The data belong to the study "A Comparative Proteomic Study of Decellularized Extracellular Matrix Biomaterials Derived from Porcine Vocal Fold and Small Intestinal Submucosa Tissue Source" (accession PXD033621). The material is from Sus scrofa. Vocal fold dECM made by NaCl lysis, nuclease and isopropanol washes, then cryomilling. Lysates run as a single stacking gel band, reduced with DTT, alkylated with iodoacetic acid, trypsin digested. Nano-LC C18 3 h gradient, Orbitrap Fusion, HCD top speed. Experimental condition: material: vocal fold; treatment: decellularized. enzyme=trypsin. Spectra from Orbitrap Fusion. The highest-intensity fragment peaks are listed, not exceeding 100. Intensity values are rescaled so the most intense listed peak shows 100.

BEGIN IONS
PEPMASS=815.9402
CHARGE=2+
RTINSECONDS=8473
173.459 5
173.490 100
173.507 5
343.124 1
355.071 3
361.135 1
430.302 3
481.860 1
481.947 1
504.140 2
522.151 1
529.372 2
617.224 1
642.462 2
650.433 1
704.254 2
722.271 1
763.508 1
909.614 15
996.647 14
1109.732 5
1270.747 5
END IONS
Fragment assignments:
- 430.302: y4
- 529.372: y5 +V
- 642.462: y6 +I
- 909.614: y9 +PAV
- 996.647: y10 +S
- 1109.732: y11 +L
- 1270.747: y12 +C[+58.0055]
- 361.135: b4
- 522.151: b5 +C[+58.0055]
- 722.271: b7 +LS
- 343.124: b4-H2O
- 504.140: b5-H2O
- 617.224: b6-H2O
- 704.254: b7-H2O
ID: N[+0.9840]SGTC[+58.0055]LSPAVIVGLLK
Estimated probability: 0.90
Modifications: deamidation on N1 and carboxymethylation on C5
Precursor error: +0.7 ppm
Matched intensity: 33%
Cleavages seen: 7 of 15
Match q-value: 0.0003
Stretches of unproven order: N1-T4, P8-V10, G13-K16